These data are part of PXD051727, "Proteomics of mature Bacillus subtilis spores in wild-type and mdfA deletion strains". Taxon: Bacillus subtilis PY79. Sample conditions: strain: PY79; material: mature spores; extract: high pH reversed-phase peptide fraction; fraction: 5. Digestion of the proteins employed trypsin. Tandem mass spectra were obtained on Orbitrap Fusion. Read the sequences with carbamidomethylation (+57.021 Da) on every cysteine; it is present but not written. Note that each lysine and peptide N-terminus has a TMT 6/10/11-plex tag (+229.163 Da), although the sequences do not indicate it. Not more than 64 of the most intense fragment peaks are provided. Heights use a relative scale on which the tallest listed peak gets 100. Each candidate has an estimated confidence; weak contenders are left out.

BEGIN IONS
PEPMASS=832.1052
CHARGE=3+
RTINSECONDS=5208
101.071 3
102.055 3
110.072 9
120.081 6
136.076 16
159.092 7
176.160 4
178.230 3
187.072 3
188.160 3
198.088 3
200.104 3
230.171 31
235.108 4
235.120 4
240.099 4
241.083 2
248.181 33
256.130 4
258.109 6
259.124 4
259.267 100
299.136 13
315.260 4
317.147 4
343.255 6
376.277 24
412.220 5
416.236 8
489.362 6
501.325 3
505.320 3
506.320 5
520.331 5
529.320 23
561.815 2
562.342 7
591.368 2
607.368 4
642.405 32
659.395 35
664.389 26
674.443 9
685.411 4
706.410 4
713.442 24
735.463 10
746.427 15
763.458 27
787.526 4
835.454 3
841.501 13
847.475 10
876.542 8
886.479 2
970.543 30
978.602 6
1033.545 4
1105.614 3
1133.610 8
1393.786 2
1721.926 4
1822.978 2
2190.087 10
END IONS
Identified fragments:
| m/z | ion |
|---|---|
| 376.277 | y(1) +K |
| 505.320 | y(2) +E |
| 562.342 | y(3) +G |
| 659.395 | y(4) +P |
| 746.427 | y(5) +S |
| 847.475 | y(6) +T |
| 416.236 | b(2) +DA |
| 529.320 | b(3) +I |
| 642.405 | b(4) +I |
| 713.442 | b(5) +A |
| 841.501 | b(6) +Q |
| 970.543 | b(7) +E |
| 1133.610 | b(8) +Y |
| 501.325 | a(3) |
| 1105.614 | a(8) |
| 101.071 | imm Q |
| 102.055 | imm E |
| 136.076 | imm Y |
| 159.092 | imm W |
| 230.171 | whole tag |
Ranked matches: {"DAIIAQEYLTNWTSPGEK": "fairly confident"}
Bond coverage: 13 of 17 | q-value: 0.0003 | Protein: Uncharacterized FAD-linked oxidoreductase YgaK (ygaK, Q796Y5) | Residues the ladder does not order: D1-A2, L9-W12